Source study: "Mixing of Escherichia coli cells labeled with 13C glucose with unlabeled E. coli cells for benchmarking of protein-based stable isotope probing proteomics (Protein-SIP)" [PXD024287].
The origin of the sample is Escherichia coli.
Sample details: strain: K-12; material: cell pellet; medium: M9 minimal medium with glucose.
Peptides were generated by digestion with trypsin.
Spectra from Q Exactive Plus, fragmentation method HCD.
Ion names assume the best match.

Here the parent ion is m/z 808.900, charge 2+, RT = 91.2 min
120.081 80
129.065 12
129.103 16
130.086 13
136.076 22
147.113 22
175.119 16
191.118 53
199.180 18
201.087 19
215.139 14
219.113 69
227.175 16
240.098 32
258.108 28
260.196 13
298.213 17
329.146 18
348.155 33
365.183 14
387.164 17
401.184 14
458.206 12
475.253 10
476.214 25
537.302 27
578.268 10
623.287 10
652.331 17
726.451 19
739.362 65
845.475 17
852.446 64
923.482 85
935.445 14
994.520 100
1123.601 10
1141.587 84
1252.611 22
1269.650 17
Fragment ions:
147.113: y1+
260.196: y2+
537.302: y4+
652.331: y5+
739.362: y6+
852.446: y7+
923.482: y8+
994.520: y9+
1141.587: y10+
1269.650: y11+
219.113: b2+
348.155: b3+
476.214: b4+
623.287: b5+
129.103: y1-H2O+
130.086: y1-NH3+
1252.611: y11-NH3+
458.206: b4-H2O+
191.118: a2+
201.087: internal-AE
240.098: internal-EQ-H2O
258.108: internal-EQ
329.146: internal-AEQ
120.081: Imm-F
136.076: Imm-Y
Top hit: FAEQFAALSDNYLK [very strong, 99%]
Mods: none; Calculated mass: 1615.7882 Da; Share of listed intensity explained: 81%; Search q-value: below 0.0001; From protein: Phosphoenolpyruvate-dependent phosphotransferase system (ptsP, P37177); Location: 279-292; Measured neutral mass: 1615.785 Da; Order taken from the database: F1-A2, N11-Y12